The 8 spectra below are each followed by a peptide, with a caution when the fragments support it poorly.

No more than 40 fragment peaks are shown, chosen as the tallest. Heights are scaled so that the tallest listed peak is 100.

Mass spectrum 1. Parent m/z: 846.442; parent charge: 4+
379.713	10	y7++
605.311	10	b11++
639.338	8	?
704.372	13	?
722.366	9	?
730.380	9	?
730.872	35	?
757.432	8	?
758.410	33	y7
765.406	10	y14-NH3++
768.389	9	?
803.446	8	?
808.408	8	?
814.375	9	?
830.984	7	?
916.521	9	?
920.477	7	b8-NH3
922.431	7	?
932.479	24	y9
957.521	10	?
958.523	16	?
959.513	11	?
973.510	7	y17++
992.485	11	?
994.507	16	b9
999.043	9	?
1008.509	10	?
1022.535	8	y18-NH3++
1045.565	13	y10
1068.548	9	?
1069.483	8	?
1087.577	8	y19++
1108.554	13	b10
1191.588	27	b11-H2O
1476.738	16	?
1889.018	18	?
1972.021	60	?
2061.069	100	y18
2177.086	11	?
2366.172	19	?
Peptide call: IITHPNFNGNTLDND(+57.02)IM(+15.99)LIKLSSPATLNSR
Conf.: very low, 20%
Not ruled out: IITHPNFNGNTLD(+57.02)NDIM(+15.99)LIKLSSPATLNSR, very low, 15%

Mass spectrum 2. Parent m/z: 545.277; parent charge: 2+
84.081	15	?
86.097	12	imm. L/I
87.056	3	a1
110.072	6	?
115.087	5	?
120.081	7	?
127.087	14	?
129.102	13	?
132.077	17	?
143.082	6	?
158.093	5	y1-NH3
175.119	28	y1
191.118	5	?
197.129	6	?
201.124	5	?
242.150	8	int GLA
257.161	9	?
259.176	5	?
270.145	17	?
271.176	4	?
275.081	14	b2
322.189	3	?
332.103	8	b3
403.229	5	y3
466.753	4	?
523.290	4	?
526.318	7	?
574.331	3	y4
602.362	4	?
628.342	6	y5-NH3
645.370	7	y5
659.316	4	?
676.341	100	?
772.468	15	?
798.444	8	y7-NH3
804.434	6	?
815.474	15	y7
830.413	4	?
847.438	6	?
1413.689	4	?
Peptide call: NC(+57.02)GLAK(+43.01)IDR
Conf.: high, 90%

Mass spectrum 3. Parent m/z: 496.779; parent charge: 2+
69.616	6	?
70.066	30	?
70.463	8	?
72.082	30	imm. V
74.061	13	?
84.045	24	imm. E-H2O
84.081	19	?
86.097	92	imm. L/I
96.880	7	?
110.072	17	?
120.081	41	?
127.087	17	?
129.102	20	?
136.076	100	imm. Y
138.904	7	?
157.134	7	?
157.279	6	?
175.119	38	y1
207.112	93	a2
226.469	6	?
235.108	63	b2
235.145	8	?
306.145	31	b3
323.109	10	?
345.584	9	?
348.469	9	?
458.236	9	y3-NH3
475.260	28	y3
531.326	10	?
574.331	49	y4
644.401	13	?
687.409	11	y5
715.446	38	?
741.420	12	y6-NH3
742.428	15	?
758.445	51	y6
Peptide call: AYALVK(+43.01)ER
Conf.: high, 90%

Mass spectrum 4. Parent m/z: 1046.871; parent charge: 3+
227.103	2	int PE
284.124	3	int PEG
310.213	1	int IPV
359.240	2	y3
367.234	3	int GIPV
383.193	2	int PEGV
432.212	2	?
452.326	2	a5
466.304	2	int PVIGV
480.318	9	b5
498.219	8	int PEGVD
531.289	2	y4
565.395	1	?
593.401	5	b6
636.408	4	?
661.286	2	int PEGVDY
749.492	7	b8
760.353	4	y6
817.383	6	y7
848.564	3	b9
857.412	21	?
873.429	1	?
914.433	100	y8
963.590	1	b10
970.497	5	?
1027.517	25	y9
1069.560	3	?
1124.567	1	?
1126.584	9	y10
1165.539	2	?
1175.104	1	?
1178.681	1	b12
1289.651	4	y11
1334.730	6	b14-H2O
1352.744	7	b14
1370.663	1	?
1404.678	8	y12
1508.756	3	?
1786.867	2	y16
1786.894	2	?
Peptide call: LGIPVIGVVDTNSSPEGVDYVIPGNDD(+57.02)AIR
Conf.: moderate, 70%

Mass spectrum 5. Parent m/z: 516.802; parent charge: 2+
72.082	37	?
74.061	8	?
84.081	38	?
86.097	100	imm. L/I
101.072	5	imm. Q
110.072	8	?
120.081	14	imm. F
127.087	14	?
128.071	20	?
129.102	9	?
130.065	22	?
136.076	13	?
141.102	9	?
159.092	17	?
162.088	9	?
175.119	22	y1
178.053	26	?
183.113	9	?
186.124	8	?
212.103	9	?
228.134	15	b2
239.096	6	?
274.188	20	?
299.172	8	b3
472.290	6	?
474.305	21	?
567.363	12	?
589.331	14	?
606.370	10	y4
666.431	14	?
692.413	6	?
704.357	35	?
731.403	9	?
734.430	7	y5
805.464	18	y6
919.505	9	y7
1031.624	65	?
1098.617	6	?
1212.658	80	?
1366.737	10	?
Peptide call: INAQIK(+43.01)FR
Conf.: moderate, 70%

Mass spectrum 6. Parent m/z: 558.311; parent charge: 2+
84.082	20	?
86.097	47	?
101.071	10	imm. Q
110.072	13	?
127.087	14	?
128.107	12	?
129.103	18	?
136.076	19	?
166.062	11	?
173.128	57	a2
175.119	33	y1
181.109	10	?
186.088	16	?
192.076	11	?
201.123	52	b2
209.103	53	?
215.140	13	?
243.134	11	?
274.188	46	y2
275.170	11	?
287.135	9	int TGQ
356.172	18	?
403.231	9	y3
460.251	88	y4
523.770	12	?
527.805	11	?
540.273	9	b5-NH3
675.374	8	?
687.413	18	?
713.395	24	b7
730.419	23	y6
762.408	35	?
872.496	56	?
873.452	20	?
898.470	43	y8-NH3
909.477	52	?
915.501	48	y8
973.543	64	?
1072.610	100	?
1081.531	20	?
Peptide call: VTGQK(+43.01)VGEVR
Conf.: moderate, 80%

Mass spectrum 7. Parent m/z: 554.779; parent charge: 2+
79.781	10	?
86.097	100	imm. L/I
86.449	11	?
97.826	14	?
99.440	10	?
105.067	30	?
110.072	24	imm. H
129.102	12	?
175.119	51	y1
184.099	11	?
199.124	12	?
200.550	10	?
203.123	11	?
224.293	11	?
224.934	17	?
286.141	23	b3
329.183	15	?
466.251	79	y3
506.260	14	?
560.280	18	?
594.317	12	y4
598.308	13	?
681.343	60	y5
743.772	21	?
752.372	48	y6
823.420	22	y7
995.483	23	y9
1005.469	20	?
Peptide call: LGDAASQPH(+57.02)R
Conf.: moderate, 75%

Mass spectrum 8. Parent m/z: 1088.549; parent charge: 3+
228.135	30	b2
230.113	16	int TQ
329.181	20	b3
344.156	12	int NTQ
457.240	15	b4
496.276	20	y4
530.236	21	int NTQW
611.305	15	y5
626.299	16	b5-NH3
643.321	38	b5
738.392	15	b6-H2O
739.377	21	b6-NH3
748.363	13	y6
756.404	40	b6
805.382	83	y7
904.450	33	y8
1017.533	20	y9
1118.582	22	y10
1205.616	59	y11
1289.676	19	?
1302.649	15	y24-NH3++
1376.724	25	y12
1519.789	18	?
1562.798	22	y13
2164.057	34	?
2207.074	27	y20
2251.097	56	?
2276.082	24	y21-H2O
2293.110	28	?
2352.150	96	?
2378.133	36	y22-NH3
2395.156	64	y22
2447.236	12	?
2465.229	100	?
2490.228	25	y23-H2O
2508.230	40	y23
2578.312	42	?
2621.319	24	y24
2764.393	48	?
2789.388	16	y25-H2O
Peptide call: INTQWLLTSGTTEANAWK(+43.01)STLVGHDTFTK
Conf.: high, 90%

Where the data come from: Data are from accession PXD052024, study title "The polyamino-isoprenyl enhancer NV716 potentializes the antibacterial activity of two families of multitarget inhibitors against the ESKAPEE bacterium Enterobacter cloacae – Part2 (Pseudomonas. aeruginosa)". Sampled organism(s): Pseudomonas aeruginosa BWHPSA046. The digesting enzyme was trypsin. Instrument used: Q Exactive Plus. Peaks come from MaxQuant's processed lists, in which most multiply charged fragments are given as 1+.